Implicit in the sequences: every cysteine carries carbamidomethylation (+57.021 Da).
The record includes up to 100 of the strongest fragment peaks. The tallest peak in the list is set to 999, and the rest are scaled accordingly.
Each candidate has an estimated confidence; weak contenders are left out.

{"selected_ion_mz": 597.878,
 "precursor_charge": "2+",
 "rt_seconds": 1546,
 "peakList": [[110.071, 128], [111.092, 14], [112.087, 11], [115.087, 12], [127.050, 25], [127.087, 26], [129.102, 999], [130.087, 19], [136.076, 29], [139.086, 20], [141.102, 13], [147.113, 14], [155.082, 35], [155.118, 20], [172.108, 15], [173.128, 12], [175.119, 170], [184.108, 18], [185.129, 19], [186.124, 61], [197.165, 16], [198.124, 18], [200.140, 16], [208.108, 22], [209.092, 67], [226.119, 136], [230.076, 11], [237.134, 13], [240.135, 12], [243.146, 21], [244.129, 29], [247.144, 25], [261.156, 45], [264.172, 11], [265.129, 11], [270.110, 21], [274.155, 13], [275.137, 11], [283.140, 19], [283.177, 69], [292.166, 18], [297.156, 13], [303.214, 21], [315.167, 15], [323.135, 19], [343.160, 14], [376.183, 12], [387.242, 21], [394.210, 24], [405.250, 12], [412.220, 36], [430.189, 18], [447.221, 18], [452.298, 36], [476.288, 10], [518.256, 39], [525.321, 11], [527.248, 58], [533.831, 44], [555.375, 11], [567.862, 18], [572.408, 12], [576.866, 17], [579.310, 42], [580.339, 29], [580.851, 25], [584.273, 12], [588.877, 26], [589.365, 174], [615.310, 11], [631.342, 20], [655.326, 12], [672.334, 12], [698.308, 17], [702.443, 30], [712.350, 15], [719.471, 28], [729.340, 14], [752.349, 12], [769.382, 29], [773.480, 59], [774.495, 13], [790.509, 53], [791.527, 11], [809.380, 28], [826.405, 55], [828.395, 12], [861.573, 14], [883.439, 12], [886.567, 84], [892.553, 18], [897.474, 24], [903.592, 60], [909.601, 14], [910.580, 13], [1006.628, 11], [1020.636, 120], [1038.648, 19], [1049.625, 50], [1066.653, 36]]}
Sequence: KYLAFLRKR - firm, 99%
Formula: C57H95N17O11
Monoisotopic mass: 1193.7397 Da
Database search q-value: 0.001
Source protein: Large ribosomal subunit protein uL13 (RPL13A, P40429)
Labelled peaks: 175.119 y1 +R; 303.214 y2 +K; 719.471 y5 +FLR; 790.509 y6 +A; 903.592 y7 +L; 452.298 y7(2+); 1066.653 y8 +Y; 533.831 y8(2+); 292.166 b2 +KY; 405.250 b3 +L; 476.288 b4 +A; 1020.636 b8; 555.375 y4-17; 702.443 y5-17; 773.480 y6-17; 886.567 y7-17; 1049.625 y8-17; 525.321 y8-17(2+); 274.155 b2-18; 275.137 b2-17; 387.242 b3-18; 264.172 a2; 588.877 prec-18(2+); 589.365 prec-17(2+); 112.087 imm R-17; 136.076 imm Y

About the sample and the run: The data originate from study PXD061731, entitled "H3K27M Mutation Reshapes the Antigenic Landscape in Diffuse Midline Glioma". The biological material was derived from Homo sapiens. The sample: strain: BT245; material: cells; genotype: H3K27M knockout (mutant H3F3A allele disrupted); health: diffuse midline glioma, H3K27-altered; treatment: untreated; medium: tumour stem medium; extract: HLA class I immunoprecipitation (W6/32). Peptides analyzed as is, no protease digest. Which instrument and fragmentation? Orbitrap Exploris 480 and HCD.